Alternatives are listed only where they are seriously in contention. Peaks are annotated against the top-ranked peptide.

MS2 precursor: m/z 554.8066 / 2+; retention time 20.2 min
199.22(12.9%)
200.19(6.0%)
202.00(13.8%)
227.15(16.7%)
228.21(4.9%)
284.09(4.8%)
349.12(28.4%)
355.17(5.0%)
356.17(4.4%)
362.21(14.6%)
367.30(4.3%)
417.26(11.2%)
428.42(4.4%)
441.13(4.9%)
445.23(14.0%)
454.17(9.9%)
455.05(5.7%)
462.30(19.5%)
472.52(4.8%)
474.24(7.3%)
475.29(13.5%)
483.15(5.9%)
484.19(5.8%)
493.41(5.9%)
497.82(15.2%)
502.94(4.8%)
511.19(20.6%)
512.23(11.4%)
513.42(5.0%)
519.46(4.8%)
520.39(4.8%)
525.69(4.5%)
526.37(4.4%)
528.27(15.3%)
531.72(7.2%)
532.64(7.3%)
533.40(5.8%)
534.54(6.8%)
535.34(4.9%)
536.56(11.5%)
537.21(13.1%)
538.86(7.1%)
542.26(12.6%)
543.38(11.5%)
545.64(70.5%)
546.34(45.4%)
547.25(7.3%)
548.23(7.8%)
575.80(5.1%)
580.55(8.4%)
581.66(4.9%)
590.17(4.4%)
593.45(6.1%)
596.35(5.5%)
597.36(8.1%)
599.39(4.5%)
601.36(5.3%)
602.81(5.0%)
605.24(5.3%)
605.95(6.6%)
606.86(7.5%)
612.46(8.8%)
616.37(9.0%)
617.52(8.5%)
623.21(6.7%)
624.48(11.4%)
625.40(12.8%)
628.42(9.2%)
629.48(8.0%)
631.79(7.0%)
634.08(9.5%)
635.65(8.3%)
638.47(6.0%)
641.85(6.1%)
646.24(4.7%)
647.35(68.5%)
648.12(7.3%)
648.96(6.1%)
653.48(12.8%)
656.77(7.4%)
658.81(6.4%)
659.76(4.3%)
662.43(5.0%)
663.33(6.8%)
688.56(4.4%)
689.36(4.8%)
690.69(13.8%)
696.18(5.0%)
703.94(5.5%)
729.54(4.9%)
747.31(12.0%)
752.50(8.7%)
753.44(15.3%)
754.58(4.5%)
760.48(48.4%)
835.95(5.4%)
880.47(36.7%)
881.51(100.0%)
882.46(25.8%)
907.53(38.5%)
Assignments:
* 202.00 = b2
* 349.12 = b3
* 362.21 = y3
* 445.23 = b4-NH3
* 462.30 = b4
* 475.29 = y4
* 545.64 = precursor-H2O++
* 546.34 = y5
* 547.25 = y5 isotope
* 616.37 = b6-H2O
* 647.35 = y6
* 747.31 = b7
* 760.48 = y7
* 907.53 = y8
Ranked matches:
1) SNFITAINTK [99%]
Calculated monoisotopic mass: 1107.5924 Da
Bond coverage: 6 of 9
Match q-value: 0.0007
Protein match: Metallo-beta-lactamase domain-containing protein (MHJ_0089, Q4AAN8)
Location: 787-796
Residues the ladder does not order: S1-N2, N8-K10

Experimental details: Organisms in this study: Mesomycoplasma hyopneumoniae J and Mesomycoplasma hyopneumoniae 7448. Sample conditions: strain: 7448; treatment: control (no stress). Digest: trypsin. Which instrument and fragmentation? LTQ Orbitrap Elite and CID. Low-resolution MS/MS; allow 0.5 m/z on fragment masses.